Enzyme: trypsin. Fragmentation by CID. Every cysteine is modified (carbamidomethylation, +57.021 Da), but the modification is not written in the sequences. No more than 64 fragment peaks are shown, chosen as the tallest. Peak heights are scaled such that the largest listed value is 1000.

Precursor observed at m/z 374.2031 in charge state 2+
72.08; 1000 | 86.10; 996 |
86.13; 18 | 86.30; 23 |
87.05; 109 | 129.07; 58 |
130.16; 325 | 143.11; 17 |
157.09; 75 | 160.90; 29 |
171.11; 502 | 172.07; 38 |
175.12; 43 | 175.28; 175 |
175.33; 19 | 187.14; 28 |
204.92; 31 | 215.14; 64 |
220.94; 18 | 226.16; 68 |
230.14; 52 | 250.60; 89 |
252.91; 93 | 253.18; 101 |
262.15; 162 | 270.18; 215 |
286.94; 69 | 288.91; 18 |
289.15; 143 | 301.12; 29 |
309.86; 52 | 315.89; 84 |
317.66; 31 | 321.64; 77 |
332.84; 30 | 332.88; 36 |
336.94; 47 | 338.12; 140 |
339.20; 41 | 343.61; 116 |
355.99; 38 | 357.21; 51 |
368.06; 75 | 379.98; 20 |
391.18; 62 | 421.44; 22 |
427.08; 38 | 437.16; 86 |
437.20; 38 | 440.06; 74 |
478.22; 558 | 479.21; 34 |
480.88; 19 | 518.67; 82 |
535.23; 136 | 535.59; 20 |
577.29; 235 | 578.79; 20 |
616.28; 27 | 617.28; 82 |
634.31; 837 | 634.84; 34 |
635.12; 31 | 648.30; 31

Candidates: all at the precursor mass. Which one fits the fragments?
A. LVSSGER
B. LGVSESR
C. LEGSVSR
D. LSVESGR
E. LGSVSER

Answer: B

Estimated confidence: firm, 98%
Identified fragments:
immonium V	72.08
immonium L/I	86.10
y6	634.31
y4	478.22
b2	171.11
y5	577.29
b3	270.18
y2	262.15
y5++	289.15
y6-NH3	617.28
b4	357.21
y1	175.12
b4-H2O	339.20
y6++	317.66